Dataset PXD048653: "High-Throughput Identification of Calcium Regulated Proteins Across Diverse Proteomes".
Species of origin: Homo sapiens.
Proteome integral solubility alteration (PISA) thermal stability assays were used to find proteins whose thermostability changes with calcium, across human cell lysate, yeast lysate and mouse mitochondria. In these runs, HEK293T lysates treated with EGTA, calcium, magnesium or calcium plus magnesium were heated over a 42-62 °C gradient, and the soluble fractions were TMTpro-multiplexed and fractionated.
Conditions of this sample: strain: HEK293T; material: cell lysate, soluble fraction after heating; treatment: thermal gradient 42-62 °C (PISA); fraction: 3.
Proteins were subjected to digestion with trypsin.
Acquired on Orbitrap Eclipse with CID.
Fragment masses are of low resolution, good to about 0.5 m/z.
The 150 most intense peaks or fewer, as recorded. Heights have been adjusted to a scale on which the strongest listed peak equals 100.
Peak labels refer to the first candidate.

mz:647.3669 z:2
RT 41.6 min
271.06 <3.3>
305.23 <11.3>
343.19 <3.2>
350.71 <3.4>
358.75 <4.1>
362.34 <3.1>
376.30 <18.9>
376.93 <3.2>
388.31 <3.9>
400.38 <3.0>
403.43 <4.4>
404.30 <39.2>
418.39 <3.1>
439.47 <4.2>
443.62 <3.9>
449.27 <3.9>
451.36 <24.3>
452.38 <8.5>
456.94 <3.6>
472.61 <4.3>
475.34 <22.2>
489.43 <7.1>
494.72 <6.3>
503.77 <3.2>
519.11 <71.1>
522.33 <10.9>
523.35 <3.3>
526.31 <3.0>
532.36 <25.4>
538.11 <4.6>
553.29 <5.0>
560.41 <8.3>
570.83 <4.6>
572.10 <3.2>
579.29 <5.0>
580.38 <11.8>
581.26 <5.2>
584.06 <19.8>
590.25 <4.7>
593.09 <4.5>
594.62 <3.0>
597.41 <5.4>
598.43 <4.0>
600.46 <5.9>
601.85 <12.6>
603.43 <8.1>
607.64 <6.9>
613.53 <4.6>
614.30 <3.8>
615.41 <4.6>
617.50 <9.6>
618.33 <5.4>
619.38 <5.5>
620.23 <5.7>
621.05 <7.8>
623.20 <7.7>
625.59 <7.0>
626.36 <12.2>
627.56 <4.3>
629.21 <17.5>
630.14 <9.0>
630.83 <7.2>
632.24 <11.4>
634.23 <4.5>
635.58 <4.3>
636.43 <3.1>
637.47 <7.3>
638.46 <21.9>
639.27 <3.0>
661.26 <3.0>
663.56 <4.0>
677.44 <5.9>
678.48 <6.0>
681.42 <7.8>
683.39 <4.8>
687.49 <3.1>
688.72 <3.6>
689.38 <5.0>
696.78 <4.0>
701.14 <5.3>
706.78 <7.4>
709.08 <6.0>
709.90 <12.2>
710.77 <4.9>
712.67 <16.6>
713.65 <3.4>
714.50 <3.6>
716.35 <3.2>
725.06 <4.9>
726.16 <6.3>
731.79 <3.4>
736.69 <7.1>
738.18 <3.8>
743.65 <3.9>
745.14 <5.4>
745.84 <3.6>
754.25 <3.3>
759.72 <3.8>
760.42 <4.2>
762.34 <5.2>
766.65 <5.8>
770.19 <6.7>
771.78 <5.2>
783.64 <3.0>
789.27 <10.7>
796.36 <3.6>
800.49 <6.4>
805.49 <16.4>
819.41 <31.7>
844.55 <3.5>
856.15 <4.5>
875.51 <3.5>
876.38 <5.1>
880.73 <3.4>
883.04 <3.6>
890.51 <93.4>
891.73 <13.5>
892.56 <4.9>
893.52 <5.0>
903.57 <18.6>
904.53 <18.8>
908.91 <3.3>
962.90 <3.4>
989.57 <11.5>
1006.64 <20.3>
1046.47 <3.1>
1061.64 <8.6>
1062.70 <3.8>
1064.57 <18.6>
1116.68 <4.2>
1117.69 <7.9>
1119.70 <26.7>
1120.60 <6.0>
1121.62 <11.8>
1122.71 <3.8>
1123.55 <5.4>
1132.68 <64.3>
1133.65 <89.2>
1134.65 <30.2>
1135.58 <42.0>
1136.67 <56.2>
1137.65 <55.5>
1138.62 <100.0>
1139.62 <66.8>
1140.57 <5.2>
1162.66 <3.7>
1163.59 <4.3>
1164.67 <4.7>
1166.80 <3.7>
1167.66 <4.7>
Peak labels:
y7: 819.41
y8 +A: 890.51
b1 +(+304.21)-V: 404.30
b2 +A: 475.34
b3 +G: 532.36
b5 +LC(+57.02): 805.49
b7 +SN: 1006.64
b8 +I: 1119.70
b7-NH3: 989.57
a1: 376.30
precursor-H2O++: 638.46
b8 isotope: 1120.60
Possible peptides:
1. (+304.21)-VAGLC(+57.02)SNIR: confident
Theoretical neutral mass: 1292.7195 Da; Intensity explained: 20%; From protein: DNA polymerase delta catalytic subunit (POLD1, P28340); Species: Homo sapiens; Measured neutral mass: 1292.719 Da; Stretches of unproven order: L4-C5, S6-N7